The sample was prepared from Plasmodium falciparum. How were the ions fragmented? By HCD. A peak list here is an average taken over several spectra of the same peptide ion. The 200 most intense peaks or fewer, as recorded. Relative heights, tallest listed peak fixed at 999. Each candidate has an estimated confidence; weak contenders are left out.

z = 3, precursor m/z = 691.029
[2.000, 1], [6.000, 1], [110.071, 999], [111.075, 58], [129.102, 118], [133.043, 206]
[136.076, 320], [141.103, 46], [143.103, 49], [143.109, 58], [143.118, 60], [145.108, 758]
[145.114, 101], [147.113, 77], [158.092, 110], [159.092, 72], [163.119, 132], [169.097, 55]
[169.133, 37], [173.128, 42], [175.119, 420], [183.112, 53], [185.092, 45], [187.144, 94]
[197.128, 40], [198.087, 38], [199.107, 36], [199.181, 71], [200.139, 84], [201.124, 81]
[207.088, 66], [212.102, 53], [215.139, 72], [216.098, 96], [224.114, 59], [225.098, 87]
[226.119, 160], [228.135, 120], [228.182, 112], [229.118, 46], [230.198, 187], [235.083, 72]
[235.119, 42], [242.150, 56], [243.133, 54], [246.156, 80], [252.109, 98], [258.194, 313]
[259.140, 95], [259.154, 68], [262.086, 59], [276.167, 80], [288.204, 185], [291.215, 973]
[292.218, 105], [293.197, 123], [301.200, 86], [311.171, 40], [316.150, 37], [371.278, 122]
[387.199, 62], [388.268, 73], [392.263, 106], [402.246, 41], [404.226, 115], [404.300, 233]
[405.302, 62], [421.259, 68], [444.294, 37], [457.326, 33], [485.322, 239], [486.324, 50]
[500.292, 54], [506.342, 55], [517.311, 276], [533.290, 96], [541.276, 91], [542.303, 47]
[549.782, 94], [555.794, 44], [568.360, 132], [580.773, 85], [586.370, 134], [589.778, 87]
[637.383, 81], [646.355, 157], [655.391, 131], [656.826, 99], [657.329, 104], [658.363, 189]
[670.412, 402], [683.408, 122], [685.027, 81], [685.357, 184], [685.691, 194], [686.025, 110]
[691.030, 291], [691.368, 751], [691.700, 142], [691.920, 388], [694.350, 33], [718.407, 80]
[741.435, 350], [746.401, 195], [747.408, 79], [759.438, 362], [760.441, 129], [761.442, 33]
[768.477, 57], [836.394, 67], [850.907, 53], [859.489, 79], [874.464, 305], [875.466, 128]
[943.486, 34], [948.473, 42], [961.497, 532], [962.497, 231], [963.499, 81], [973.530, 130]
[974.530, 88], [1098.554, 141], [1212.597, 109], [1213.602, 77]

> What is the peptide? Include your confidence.
[+144.1021]-ILNTC[+57.0215]INHSDLELQTR [firm]

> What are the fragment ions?
y1+ at 175.12, y2+ at 276.17, y3+ at 404.23, y4+ at 517.31, y5+ at 646.36, y6+ at 759.44, y7+ at 874.46, y8+ at 961.50, y9+ at 1098.55, y9++ at 549.78, y10+ at 1212.60, y14++ at 850.91, b1+ at 258.19, b2+ at 371.28, b3+ at 485.32, b4+ at 586.37, b5+ at 746.40, b6+ at 859.49, b7+ at 973.53, b8++ at 555.79, b10++ at 656.83, y1-NH3+ at 158.09, y2-NH3+ at 259.14, y3-NH3+ at 387.20, y8-H2O+ at 943.49, b4-H2O+ at 568.36, a1+ at 230.20, a3+ at 457.33, a5+ at 718.41, p-H2O+++ at 685.03, p-NH3+++ at 685.36, p+++ at 691.03, int(NT-H2O) at 198.09, int(LN-CO) at 200.14, int(DL-CO) at 201.12, int(HS-H2O) at 207.09, int(LE-CO) at 215.14, int(NT) at 216.10, int(NH-CO) at 224.11, int(HS) at 225.10, int(LN) at 228.14, int(DL) at 229.12, int(LQ) at 242.15, int(LE) at 243.13, int(NH) at 252.11, int(TC[+57.0215]) at 262.09, int(SDL) at 316.15, Imm-H at 110.07, Imm-C(cam) at 133.04, cleaved tag at 145.11, Imm-H isotope at 111.08, b3+ isotope at 486.32, b10++ isotope at 657.33, p-NH3+++ isotope at 685.69, p-NH3+++ 2nd isotope at 686.03, b5+ isotope at 747.41, y6+ isotope at 760.44, y6+ 2nd isotope at 761.44, y7+ isotope at 875.47, y8+ isotope at 962.50, y8+ 2nd isotope at 963.50, b7+ isotope at 974.53, y10+ isotope at 1213.60

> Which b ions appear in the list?
b1, b2, b3, b4, b5, b6, b7, b8 and b10.

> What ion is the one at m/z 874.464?
The m/z 874.464 peak is y7+, meaning the last 7 residues (DLELQTR), charge 1+.

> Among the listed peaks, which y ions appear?
y1, y2, y3, y4, y5, y6, y7, y8, y9, y10 and y14.